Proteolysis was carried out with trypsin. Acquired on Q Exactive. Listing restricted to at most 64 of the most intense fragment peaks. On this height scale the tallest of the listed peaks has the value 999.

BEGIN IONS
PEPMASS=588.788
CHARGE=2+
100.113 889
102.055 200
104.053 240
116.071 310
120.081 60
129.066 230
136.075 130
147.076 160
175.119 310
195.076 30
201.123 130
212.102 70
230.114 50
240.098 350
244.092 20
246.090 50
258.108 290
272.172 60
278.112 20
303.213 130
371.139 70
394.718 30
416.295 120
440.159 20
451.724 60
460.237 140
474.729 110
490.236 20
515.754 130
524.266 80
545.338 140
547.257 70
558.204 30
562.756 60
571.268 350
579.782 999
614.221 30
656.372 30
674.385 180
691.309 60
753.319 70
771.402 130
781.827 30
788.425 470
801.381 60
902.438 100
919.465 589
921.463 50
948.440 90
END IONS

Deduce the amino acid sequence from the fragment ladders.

Neutral precursor mass: 1175.561 Da, from m/z 588.788 at charge 2+.

The y series is read from the C-terminus and starts from water plus a proton (19.018):
y1 175.119: +156.101 = R
y2 303.213: +128.094 = K
y3 416.295: +113.082 = L/I
y4 545.338: +129.043 = E
y5 674.385: +129.047 = E
y6 788.425: +114.040 = N
y7 919.465: +131.040 = M
Delta mass, final y ion to intact peptide (MH+): 257.10 = maybe A + W, or E + Q; order not shown

What the steps support is [gap 257.10]MNEELKR; they leave the rest open. Read L as L or I.

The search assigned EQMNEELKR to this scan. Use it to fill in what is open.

257.10 Da is EQ, whose residues add up to 257.101.
The peptide's calculated mass is 1175.560 Da.

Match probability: 0.99
Ion assignments: 102.055 [a(1)+]; 104.053 [immonium M]; 175.119 [y(1)+]; 230.114 [a(2)+]; 240.098 [b(2)-H2O+]; 244.092 [int. NE]; 246.090 [int. MN]; 258.108 [b(2)+]; 303.213 [y(2)+]; 371.139 [b(3)-H2O+]; 394.718 [y(6)++]; 416.295 [y(3)+]; 451.724 [y(7)-NH3++]; 460.237 [y(7)++]; 515.754 [y(8)-NH3++]; 524.266 [y(8)++]; 545.338 [y(4)+]; 579.782 [precursor-H2O++]; 614.221 [b(5)-H2O+]; 656.372 [y(5)-H2O+]; 674.385 [y(5)+]; 771.402 [y(6)-NH3+]; 788.425 [y(6)+]; 902.438 [y(7)-NH3+]; 919.465 [y(7)+]